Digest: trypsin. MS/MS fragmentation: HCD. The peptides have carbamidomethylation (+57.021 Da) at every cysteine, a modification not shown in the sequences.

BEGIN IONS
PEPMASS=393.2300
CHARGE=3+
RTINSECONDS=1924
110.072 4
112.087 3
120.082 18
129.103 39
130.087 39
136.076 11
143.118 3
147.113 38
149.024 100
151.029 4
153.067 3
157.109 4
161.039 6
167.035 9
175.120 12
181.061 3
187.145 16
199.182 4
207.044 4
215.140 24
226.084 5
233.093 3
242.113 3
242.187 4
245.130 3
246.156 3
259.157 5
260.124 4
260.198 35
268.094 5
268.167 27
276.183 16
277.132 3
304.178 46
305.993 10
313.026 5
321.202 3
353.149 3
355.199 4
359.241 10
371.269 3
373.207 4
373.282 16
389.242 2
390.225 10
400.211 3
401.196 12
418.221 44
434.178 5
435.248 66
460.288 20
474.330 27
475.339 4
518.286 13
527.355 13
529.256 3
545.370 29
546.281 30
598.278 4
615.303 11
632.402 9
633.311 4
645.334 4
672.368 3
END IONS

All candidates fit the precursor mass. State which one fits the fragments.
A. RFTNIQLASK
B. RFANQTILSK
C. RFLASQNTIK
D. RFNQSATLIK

The answer is D, RFNQSATLIK. Matched b and y ions per candidate: 2 for A, 3 for B, 3 for C and 11 for D.

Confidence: firm, 99%
Fragment ions: {"y1": 147.113, "y2": 260.198, "y3": 373.282, "y3²⁺": 187.145, "y4": 474.330, "y5": 545.370, "y6": 632.402, "b2": 304.178, "b3": 418.221, "b4": 546.281, "b5": 633.311, "y1-H2O": 129.103, "y1-NH3": 130.087, "y2-H2O": 242.187, "y5-H2O": 527.355, "b3-H2O": 400.211, "b3-NH3": 401.196, "b4-NH3": 529.256, "b5-H2O": 615.303, "a2": 276.183, "a3": 390.225, "a4": 518.286, "int TL": 215.140, "int SAT-H2O": 242.113, "int SAT": 260.124, "int SATL": 373.207, "immonium R-NH3": 112.087, "immonium F": 120.082}